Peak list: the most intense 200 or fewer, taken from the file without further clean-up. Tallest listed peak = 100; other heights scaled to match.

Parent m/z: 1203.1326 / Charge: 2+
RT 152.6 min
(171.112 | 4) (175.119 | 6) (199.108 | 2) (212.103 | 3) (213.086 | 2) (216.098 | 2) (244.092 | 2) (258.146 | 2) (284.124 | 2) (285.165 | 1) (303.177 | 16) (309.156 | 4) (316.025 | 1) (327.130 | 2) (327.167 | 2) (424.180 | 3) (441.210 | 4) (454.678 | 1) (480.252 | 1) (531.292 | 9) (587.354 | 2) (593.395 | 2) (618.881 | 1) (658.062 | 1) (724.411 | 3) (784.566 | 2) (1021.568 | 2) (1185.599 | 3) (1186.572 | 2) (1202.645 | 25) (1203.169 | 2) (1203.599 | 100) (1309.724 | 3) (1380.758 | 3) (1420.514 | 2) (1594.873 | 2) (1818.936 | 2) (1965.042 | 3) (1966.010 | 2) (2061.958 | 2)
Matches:
1) PTQNPDASTIAAATQTLHNLAAAK [fairly high]
Modifications: none
Formula: C102H169N31O36
Mass error: +6.6 ppm
Explained intensity: 16%
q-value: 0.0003
Source protein: Flagellar associated protein (fap144, A8JG37)
Protein positions: 54-77
Organism: Chlamydomonas reinhardtii
Peptide ends: one end was not made by the enzyme
Annotated peaks:
441.210	b4
309.156	b3-H2O
171.112	a2
1380.758	y14
1965.042	y20
1309.724	y13
724.411	y7
424.180	b4-NH3
199.108	b2
587.354	y6
327.167	b3
327.130	NPD internal
284.124	PDA internal

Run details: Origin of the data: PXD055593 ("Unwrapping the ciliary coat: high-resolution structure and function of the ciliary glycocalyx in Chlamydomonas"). The sample is from Chlamydomonas reinhardtii. Proteolysis: trypsin. The mass spectrometer used was Q Exactive HF, with HCD as the fragmentation method.